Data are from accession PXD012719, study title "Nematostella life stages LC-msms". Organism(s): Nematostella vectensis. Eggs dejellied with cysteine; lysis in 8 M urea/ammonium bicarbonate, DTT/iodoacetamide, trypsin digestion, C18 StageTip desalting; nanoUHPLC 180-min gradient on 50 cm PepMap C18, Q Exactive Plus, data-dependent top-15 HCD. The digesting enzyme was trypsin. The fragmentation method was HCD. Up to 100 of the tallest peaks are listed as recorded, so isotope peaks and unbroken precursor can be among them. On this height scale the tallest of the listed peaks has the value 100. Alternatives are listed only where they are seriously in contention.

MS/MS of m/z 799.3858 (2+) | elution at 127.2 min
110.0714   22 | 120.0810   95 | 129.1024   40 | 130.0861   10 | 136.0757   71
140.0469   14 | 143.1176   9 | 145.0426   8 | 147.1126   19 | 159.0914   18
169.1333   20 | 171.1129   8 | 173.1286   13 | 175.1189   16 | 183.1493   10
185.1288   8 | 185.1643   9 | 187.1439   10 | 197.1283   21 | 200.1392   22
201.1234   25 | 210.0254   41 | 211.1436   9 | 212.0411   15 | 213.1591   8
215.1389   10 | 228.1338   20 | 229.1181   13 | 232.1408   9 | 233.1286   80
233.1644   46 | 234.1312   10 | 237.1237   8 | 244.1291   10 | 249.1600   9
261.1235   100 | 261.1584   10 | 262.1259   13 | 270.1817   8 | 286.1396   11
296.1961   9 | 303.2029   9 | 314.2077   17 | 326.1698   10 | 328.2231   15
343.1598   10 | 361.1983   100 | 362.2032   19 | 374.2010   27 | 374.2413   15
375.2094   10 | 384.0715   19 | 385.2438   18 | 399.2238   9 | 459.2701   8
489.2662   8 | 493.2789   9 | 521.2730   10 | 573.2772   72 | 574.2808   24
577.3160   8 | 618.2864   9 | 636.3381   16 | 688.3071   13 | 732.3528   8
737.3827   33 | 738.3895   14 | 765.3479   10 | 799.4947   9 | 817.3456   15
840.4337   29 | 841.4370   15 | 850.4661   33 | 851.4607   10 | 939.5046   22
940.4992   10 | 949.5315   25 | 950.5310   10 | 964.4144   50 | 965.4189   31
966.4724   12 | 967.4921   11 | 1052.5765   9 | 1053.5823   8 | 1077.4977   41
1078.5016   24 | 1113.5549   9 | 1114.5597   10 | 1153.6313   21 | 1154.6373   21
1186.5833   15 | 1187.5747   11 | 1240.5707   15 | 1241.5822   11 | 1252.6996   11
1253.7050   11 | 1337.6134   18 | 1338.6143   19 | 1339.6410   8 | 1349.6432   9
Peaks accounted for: y1 175.12 | y2 361.20 | y4 573.28 | y5 688.31 | y6 817.35 | y7 964.41 | y8 1077.50 | y9 1240.57 | y10 1337.61 | b2 261.16 | b4 521.27 | a2 233.16 | a4 493.28 | internal PYIFED 765.35 | Imm-F 120.08 | Imm-Y 136.08 | Imm-W 159.09 | y2 isotope 362.20 | y4 isotope 574.28 | y7 isotope 965.42 | y8 isotope 1078.50 | y9 isotope 1241.58 | y10 isotope 1338.61
Hits:
#1 FIPYIFEDPDWR (confident)
Monoisotopic mass: 1596.7613 Da
Source protein: Protein HID1 (NEMVEDRAFT_v1g198576, A7RKV1)
Precursor neutral mass: 1596.757 Da
Residues the ladder does not order: F1-I2, P9-D10